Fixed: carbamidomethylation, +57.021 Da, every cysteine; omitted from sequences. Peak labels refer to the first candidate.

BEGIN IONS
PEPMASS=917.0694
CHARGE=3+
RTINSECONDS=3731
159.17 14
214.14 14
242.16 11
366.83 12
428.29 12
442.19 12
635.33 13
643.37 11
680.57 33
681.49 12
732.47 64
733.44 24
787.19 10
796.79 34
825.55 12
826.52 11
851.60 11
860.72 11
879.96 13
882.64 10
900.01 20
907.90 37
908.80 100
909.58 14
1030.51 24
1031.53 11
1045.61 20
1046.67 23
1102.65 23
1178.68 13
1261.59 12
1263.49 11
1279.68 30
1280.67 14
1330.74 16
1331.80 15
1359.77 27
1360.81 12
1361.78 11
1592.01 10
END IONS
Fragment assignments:
635.33,y5
732.47,y6
366.83,y6^2
1045.61,y9
1102.65,y10
1359.77,y12
680.57,y12^2
860.72,y15^2
1030.51,b10
851.60,y15-H2O^2
442.19,b5-H2O
643.37,b12-H2O^2
159.17,immonium W
733.44,y6 isotope
1031.53,b10 isotope
1360.81,y12 isotope
Peptide: SEATAQHSFAWSSPCGPSEPPSEFR (confidence 0.90)
Calculated monoisotopic mass: 2748.1874 Da | Bond coverage: 6 of 24 | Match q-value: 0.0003 | From protein: Apicomplexan specific, related protein (TGME49_223790, S8G5H2) | Organism: Toxoplasma gondii | Stretches of unproven order: S1-A10, W11-S13, P14-C15, P17-E19, P21-R25

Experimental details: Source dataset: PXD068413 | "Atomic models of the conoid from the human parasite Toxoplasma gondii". This one is from Toxoplasma gondii. The digest was prepared with trypsin. The instrument in this experiment was Orbitrap Eclipse. Fragment tolerance: 0.5 m/z.